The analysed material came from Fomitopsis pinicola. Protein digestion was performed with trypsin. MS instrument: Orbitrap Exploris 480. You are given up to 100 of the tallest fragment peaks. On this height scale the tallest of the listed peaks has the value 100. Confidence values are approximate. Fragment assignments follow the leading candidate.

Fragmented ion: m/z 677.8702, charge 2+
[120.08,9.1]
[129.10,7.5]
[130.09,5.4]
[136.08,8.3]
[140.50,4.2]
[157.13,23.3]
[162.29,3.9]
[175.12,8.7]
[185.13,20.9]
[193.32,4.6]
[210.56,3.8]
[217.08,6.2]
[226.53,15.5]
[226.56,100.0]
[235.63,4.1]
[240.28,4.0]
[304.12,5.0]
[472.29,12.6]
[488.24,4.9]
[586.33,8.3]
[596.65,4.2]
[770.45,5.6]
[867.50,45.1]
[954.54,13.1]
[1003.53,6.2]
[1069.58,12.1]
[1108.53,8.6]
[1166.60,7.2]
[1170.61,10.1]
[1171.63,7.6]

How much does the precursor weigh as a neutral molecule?
Neutral mass: 1353.726 Da; formula: (m/z − 1.00728) × 2.

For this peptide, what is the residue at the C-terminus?
Arginine, i.e. R.

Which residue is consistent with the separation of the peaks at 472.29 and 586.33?
The spacing comes out at 114.04. That corresponds to asparagine (N), residue mass 114.04.

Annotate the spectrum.
175.12 (y(1) +R) | 472.29 (y(4) +PLS) | 586.33 (y(5) +N) | 770.45 (y(7) +AL) | 867.50 (y(8) +P) | 954.54 (y(9) +S) | 1170.61 (y(11) +TD) | 185.13 (b(2) +AL) | 488.24 (b(5) +TDS) | 157.13 (a(2)) | 217.08 (internal-TD)

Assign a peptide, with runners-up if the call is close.
#1 ALTDSPALNPLSR [very strong, 99%]

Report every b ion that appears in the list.
b2 and b5.

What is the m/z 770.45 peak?
m/z 770.45 is labelled y(7), which refers to the last 7 residues (ALNPLSR), charge 1+.

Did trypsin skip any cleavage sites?
Zero missed sites.